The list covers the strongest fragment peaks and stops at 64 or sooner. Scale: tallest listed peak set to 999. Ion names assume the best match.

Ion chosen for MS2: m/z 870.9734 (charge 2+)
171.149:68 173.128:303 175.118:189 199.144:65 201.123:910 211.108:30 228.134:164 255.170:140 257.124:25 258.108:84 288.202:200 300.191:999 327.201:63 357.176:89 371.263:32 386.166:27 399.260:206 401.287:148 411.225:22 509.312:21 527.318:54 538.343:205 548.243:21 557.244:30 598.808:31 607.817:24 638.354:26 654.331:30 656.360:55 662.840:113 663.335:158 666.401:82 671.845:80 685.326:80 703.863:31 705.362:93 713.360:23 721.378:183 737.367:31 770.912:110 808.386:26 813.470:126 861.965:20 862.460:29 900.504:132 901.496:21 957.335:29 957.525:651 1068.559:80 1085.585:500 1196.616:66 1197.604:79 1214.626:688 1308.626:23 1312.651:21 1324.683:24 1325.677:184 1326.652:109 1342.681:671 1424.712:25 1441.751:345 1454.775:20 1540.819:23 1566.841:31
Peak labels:
175.12: y1 +R
288.20: y2 +L
401.29: y3 +I
538.34: y4 +H
666.40: y5 +Q
813.47: y6 +F
900.50: y7 +S
957.53: y8 +G
1085.59: y9 +Q
1214.63: y10 +E
607.82: y10²⁺
1342.68: y11 +Q
671.85: y11²⁺
1441.75: y12 +V
721.38: y12²⁺
1540.82: y13 +V
770.91: y13²⁺
201.12: b2 +SL
300.19: b3 +V
399.26: b4 +V
527.32: b5 +Q
656.36: b6 +E
1068.56: y9-NH3
1196.62: y10-H2O
1197.60: y10-NH3
598.81: y10-H2O²⁺
1324.68: y11-H2O
662.84: y11-H2O²⁺
663.34: y11-NH3²⁺
509.31: b5-H2O
638.35: b6-H2O
173.13: a2
371.26: a4
861.97: precursor-H2O²⁺
862.46: precursor-NH3²⁺
171.15: int(VV-CO)
199.14: int(VV)
228.13: int(VQ)
258.11: int(QE)
327.20: int(VVQ)
357.18: int(VQE)
386.17: int(QEQ)
Match: SLVVQEQGSFQHILR (99%)
Elemental formula: C77H125N23O23
Calculated monoisotopic mass: 1739.9319 Da
Cleavages seen: 13 of 14
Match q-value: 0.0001
Source protein: Small ribosomal subunit protein uS13A (RPS18A, P0CX55)
Species: Saccharomyces cerevisiae
Neutral mass: 1739.932 Da

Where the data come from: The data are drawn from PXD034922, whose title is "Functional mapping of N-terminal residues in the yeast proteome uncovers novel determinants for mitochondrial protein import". The sample was prepared from Saccharomyces cerevisiae. The study tests whether N-terminal acetyltransferases NatA, NatB and NatC bind translating ribosomes that make specific sets of proteins, especially mitochondrial precursors for NatC. Protein A-tagged catalytic subunits (Ard1p, Nat3p, Mak3p) were immunoprecipitated by selective translating ribosome affinity purification, with an untagged strain as control. Co-purified proteins were identified by label-free LC-MS/MS in two independent experiments. Sample details: strain: BY4741; material: cells; genotype: ARD1-protein A tagged; treatment: bait Ard1p (NatA); extract: IgG affinity purification of translating ribosomes (sel-TRAP). The peptides come from proteins digested with trypsin. Instrument: Q Exactive, HCD.